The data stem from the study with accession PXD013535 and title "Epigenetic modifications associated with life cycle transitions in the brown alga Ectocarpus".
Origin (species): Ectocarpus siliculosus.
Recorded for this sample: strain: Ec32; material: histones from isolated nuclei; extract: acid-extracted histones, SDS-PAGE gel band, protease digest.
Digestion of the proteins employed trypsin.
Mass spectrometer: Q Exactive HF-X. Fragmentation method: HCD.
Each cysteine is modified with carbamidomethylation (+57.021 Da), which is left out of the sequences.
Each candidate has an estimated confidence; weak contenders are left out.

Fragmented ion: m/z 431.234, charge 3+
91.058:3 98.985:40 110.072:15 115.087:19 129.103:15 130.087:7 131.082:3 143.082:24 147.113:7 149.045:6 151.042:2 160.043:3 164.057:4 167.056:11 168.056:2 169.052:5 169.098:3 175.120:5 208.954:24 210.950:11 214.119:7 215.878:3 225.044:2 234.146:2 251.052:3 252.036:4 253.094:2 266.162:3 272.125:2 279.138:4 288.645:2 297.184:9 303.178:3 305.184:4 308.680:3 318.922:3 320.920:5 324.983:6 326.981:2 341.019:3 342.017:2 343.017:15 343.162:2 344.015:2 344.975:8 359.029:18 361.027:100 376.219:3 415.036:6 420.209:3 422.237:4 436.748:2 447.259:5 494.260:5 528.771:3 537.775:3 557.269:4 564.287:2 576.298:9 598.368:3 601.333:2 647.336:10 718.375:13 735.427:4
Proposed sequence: LRAGISHHDSAK
ID confidence: probable, 90%
Formula: C54H90N20O17
Protein's organism: Ectocarpus siliculosus
Precursor neutral mass: 1290.680 Da
Residues the ladder does not order: L1-S6
What each peak is: 110.072 (imm(H)); 129.103 (y1-H2O); 130.087 (y1-NH3); 147.113 (y1); 279.138 (y5^2); 305.184 (y3); 420.209 (y4); 436.748 (b8^2); 494.260 (b9^2); 528.771 (b10-H2O^2); 537.775 (b10^2); 557.269 (y5); 564.287 (b11-H2O^2); 598.368 (b6); 735.427 (b7)